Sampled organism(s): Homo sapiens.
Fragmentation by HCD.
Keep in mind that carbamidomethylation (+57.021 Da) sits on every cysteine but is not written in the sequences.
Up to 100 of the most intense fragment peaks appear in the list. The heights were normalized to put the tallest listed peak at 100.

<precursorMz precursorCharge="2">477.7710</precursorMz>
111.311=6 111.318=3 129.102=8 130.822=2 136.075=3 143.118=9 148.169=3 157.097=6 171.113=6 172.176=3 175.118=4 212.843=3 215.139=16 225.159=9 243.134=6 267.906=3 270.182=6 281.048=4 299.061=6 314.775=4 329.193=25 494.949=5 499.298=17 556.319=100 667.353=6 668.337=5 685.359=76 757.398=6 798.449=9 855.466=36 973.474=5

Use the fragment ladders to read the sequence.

A neutral mass of 953.527 Da follows from the precursor at m/z 477.7710 with charge 2+.

We read the y series from the C-terminus, starting from water plus a proton (19.018):
y1 175.118: +156.100 = R
y3 329.193: +154.075 = a gap that could be G + P
y5 499.298: +170.105 = a gap that could be A + V, or G + L/I
y6 556.319: +57.021 = G
y7 685.359: +129.040 = E
y8 798.449: +113.090 = L/I
y9 855.466: +57.017 = G
MH+ - last y ion: 99.07 = V

We read the b series from the N-terminus, starting from a proton (1.007):
b? 157.097: +156.090 = a gap that could be R, or G + V
b? 270.182: +113.085 = L/I

Partial sequence: VGLEG[170.105][154.075]R. Read L as L or I.

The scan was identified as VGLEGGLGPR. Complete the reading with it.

The gap of 170.105 is GL, calculated 170.106.
The gap of 154.075 is GP, calculated 154.074.
The whole peptide comes to 953.529 Da, against 953.527 measured.

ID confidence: firm
Ion assignments: 129.102: a2, 143.118: int GL-CO, 157.097: b2, 171.113: int GL, 175.118: y1, 215.139: int LE-CO, 243.134: int LE, 270.182: b3, 329.193: y3, 499.298: y5, 556.319: y6, 667.353: y7-H2O, 668.337: y7-NH3, 685.359: y7, 798.449: y8, 855.466: y9